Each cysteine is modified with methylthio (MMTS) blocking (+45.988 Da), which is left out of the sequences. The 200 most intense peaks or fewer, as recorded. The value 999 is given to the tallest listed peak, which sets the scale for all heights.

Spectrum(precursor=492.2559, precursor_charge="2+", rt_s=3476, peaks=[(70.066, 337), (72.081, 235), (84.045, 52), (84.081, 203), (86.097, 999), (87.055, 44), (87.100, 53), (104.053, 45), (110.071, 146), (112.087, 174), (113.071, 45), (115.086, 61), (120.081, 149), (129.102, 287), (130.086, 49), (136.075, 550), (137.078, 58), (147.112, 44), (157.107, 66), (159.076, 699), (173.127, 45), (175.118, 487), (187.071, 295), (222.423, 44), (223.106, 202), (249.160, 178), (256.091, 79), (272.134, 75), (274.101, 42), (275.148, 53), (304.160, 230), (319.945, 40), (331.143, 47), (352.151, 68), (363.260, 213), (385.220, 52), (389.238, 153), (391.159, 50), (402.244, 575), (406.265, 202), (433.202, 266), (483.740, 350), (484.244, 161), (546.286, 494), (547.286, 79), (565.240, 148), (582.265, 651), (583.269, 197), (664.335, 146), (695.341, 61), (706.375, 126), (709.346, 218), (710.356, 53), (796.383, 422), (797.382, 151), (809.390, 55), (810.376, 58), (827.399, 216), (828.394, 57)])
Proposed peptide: RYFDINR
Estimated confidence: 0.99
Could also be: none found
Formula: C44H66N14O12 | Monoisotopic mass: 982.4985 Da | Share of listed intensity explained: 47% | Bonds covered: 5 of 6 | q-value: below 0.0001 | Organism: Saccharomyces cerevisiae | Residues whose order the peaks leave open: F3-D4
Peak annotations: {"86.097": "imm(L/I)", "87.055": "imm(N)", "87.100": "imm(L/I) M+1", "112.087": "imm(R-NH3)", "120.081": "imm(F)", "136.075": "imm(Y)", "137.078": "imm(Y) M+1", "157.107": "y1-H2O", "175.118": "y1", "272.134": "y2-NH3", "385.220": "y3-NH3", "402.244": "y3", "483.740": "precursor-NH3^2", "484.244": "precursor-NH3^2 M+1", "565.240": "b4-NH3", "582.265": "b4", "583.269": "b4 M+1", "664.335": "y5", "695.341": "b5", "809.390": "b6", "810.376": "y6-NH3", "827.399": "y6"}

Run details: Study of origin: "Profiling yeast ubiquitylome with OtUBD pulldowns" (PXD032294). The specimen is from Saccharomyces cerevisiae. The sample: material: whole cell lysate, affinity pulldown eluate; medium: YPD; time: mid-exponential phase. Enzyme: trypsin. Spectrometer: Q Exactive.